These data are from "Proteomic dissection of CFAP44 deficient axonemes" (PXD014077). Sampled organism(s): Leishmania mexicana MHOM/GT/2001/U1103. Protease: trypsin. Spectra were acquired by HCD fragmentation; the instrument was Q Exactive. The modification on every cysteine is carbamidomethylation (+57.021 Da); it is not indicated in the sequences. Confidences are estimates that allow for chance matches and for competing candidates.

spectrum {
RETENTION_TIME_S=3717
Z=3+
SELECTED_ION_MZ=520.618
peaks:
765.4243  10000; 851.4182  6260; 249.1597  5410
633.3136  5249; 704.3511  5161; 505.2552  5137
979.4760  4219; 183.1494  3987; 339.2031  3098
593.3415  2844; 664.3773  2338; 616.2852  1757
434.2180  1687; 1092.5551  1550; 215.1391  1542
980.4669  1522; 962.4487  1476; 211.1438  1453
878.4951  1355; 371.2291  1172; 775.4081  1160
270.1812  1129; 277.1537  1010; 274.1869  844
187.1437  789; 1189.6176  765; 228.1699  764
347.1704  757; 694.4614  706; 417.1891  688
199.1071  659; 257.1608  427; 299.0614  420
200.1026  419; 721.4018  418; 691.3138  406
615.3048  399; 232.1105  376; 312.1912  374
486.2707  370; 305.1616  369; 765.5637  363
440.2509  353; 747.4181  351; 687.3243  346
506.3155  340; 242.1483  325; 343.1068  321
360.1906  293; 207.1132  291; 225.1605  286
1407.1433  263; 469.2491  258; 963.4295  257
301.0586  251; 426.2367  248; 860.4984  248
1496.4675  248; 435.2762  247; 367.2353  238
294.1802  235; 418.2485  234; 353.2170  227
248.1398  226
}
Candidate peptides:
- GVITPIQFAQACVR (secure)
Molecular formula: C69H114N20O19S
Calculated monoisotopic mass: 1558.8290 Da
Matched intensity: 60%
Backbone bonds with an ion: 10 of 13
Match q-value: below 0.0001
Protein: EF-hand domain-containing protein (LMXM_11_0810, E9ANM5)
Neutral mass: 1558.832 Da
Order not shown by the fragments: G1-I3, V13-R14
Peak annotations:
- int PI-CO, 183.1494
- int IT-CO, 187.1437
- int TP, 199.1071
- int AQ, 200.1026
- int PI, 211.1438
- int IT, 215.1391
- int IQ, 242.1483
- y2-NH3+, 257.1608
- b3+, 270.1812
- y2+, 274.1869
- int ITP-H2O, 294.1802
- int ITP, 312.1912
- int PIQ, 339.2031
- int QFA, 347.1704
- b4-H2O+, 353.2170
- b4+, 371.2291
- y3-NH3+, 417.1891
- y3+, 434.2180
- int TPIQ, 440.2509
- int PIQF, 486.2707
- y4+, 505.2552
- y5-NH3+, 616.2852
- y5+, 633.3136
- y6-NH3+, 687.3243
- y6+, 704.3511
- y7+, 851.4182
- y8-NH3+, 962.4487
- y8+, 979.4760
- y9+, 1092.5551
- y10+, 1189.6176